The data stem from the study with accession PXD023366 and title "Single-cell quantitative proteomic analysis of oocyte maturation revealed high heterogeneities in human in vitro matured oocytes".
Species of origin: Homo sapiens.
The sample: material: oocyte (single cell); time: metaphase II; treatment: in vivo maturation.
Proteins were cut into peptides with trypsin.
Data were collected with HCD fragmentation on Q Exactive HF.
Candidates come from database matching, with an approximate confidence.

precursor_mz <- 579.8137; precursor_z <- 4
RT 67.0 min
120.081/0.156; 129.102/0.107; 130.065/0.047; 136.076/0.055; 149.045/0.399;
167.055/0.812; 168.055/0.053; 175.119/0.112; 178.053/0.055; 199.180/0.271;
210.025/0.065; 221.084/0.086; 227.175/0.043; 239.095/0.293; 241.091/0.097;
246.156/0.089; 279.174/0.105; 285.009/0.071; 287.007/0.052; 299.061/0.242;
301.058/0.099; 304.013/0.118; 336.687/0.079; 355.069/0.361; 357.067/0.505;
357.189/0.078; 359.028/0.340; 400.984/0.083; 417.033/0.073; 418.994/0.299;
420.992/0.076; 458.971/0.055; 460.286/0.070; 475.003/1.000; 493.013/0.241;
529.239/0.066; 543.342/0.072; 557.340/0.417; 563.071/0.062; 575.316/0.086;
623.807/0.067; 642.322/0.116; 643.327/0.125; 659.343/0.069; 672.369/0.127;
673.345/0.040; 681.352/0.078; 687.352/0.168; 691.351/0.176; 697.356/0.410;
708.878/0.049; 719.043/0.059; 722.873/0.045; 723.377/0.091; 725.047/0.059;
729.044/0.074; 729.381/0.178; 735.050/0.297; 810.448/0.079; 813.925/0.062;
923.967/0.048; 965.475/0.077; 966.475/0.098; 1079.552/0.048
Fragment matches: 697.356 y19(3+), 735.050 y20(3+), 199.180 a2, 672.369 y6, 175.119 y1, 246.156 y2, 575.316 y5, 336.687 y6(2+), 810.448 b7, 357.189 y3-18, 623.807 b11(2+), 813.925 b15-18(2+), 923.967 y17(2+), 722.873 b13(2+), 227.175 b2, 673.345 b12(2+)
Top hit: LLSRPQDVLEGVVLSPSLEAR plus a potassium ion in place of a proton (+37.956 Da), site not determined
ID confidence: 90%
Neutral mass: 2315.226 Da